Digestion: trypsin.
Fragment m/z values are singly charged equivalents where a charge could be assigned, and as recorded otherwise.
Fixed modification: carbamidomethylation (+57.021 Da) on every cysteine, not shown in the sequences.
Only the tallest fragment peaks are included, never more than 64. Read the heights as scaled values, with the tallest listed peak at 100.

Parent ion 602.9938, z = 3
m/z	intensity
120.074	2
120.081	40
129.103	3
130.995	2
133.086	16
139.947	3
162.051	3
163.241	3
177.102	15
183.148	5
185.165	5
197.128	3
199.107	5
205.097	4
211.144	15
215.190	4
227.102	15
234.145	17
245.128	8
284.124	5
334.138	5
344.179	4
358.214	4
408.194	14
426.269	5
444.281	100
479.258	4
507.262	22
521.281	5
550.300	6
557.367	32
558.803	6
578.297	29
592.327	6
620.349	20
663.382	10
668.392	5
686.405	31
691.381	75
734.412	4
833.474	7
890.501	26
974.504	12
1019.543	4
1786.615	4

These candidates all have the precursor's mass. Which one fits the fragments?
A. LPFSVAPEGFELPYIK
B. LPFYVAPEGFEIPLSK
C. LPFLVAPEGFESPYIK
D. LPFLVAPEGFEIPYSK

It's B: LPFYVAPEGFEIPLSK. How many b and y ions does each candidate match? 2 for A, 14 for B, 2 for C and 4 for D.

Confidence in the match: confident
Matched peaks: 120.081: immonium F; 129.103: y1-H2O; 177.102: internal-GF-CO; 183.148: a2; 199.107: internal-PE-CO; 205.097: internal-GF; 211.144: b2; 227.102: internal-PE; 234.145: y2; 245.128: internal-PF; 284.124: internal-PEG; 334.138: internal-EGF; 358.214: b3; 408.194: internal-PFY; 426.269: y4-H2O; 444.281: y4; 507.262: internal-PFYV; 521.281: b4; 557.367: y5; 558.803: y10^2+; 578.297: internal-PFYVA; 620.349: b5; 668.392: y6-H2O; 686.405: y6; 691.381: b6; 833.474: y7; 890.501: y8; 974.504: b9; 1019.543: y9